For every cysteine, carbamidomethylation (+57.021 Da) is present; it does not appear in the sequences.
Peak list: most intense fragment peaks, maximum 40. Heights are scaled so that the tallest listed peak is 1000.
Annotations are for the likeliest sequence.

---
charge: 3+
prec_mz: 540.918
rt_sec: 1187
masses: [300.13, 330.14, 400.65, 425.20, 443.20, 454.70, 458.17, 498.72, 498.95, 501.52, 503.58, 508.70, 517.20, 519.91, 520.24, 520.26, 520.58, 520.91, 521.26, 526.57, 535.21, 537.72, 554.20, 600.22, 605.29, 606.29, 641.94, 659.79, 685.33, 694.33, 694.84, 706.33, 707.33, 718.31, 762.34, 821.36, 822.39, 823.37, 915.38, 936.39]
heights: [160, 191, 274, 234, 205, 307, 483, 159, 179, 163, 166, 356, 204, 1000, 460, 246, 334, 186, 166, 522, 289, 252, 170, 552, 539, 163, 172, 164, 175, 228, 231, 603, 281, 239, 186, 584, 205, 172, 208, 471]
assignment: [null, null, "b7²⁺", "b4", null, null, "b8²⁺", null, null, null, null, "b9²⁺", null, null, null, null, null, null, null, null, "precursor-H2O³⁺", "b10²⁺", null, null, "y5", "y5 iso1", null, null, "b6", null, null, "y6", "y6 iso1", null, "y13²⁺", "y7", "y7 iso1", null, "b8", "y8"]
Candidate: PGRNPYDDTGELMR
Confidence: confident
Alternatives: none
Modifications: none; Formula: C67H105N21O24S; Monoisotopic mass: 1619.7362 Da; Bonds covered: 7 of 13; Protein: Photosystem II reaction center protein I (psbI, P30395); Location: 28-41; Observed mass: 1619.732 Da; Order taken from the database: G2-N4, P5-Y6, E11-R14

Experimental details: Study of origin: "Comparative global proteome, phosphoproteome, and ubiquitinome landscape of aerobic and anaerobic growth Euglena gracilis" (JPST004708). The sample was taken from Euglena gracilis. Conditions of this sample: strain: NIES-48; material: cells; treatment: anaerobic (sealed, dark, no shaking, 2 days); medium: nitrogen-free modified Cramer-Myers medium pH 3.5; extract: K-epsilon-GG ubiquitin remnant peptide enrichment; method: timsTOF HT, 60 min gradient, DDA. Digestion protease: trypsin. Fragment m/z values are accurate only to about 0.5.